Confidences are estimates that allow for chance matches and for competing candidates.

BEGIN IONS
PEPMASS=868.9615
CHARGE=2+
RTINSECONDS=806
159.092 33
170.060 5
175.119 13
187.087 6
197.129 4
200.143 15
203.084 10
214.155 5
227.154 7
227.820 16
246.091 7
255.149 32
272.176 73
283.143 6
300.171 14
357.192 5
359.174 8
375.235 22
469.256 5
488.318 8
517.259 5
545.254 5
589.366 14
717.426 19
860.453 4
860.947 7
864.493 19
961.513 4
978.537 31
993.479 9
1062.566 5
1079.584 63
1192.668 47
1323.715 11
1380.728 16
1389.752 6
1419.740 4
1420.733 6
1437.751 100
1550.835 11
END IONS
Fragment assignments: 175.119 y1 +R | 375.235 y3 +SL | 488.318 y4 +I | 589.366 y5 +T | 717.426 y6 +Q | 864.493 y7 +F | 978.537 y8 +N | 1079.584 y9 +T | 1192.668 y10 +L | 1323.715 y11 +M | 1380.728 y12 +G | 1437.751 y13 +G | 1550.835 y14 +L | 300.171 b2 +WL | 357.192 b3 +G | 545.254 b5 +GM | 961.513 y8-NH3 | 1062.566 y9-NH3 | 1419.740 y13-H2O | 1420.733 y13-NH3 | 272.176 a2 | 517.259 a5 | 860.453 precursor-NH3^2 | 246.091 internal GGM | 359.174 internal LGGM | 159.092 imm(W)
Proposed peptide: WLGGMLTNFQTISLR - 99%
Modified residues: none
Molecular formula: C79H125N21O21S
Error: +0.3 ppm
Matched intensity: 80%
Measured neutral mass: 1735.908 Da
Residues the ladder does not order: S13-L14

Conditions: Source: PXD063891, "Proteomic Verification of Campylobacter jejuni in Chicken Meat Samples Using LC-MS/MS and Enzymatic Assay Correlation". The sample: material: bacterial colonies isolated from retail chicken meat; medium: selective agar, microaerobic, 37 °C; extract: whole-cell lysate, in-gel trypsin digest. The protease used was trypsin. Instrument | Orbitrap Exploris 240.